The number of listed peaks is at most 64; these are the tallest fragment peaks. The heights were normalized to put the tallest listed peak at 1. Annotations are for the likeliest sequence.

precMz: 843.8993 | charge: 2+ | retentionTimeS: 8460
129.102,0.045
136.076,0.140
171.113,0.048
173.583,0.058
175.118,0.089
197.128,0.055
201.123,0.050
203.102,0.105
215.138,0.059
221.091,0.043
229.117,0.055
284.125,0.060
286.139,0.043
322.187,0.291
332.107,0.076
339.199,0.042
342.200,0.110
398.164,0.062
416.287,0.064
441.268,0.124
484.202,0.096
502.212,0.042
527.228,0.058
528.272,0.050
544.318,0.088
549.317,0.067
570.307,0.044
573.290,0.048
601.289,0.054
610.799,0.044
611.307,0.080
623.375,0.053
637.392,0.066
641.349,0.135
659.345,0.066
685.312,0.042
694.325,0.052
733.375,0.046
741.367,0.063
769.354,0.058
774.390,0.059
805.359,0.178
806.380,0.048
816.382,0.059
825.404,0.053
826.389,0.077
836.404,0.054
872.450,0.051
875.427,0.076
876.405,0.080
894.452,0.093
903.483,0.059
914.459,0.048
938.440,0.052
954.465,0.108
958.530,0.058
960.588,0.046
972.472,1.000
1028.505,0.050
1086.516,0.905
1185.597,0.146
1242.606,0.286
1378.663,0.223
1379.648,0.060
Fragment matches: 171.113 (int. LG), 175.118 (y_1), 201.123 (int. DL-28), 229.117 (int. DL), 286.139 (int. DLG), 332.107 (b_3), 484.202 (b_5-18), 502.212 (b_5), 544.318 (y_5), 659.345 (y_6), 875.427 (y_8), 954.465 (y_9-18), 972.472 (y_9), 1086.516 (y_10), 1242.606 (y_12)
Top hit: ESDLGVNPTDDGNVVR [0.99]
Chemical formula: C68H111N21O29
Backbone bonds with an ion: 9 of 15
Protein: Ribosome-recycling factor (frr, A0A6N2U070)
Protein positions: 84-99
Protein's organism: Schaalia odontolytica
Order taken from the database: E1-D3, T9-D10, G12-V15

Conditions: Material from Schaalia odontolytica was analysed. Cells grown 24 h in BHI; SDS boiling, freeze-thaw and washes to purify cell walls; mutanolysin release of cell wall proteins; FASP trypsin digestion; C18 cleanup; nanoLC-MS/MS on Orbitrap Fusion. Sample details: material: cell wall; medium: brain heart infusion (BHI) broth; time: 24 h growth; extract: mutanolysin-released cell wall proteins. Protein digestion was performed with trypsin. Data were collected on Orbitrap Fusion.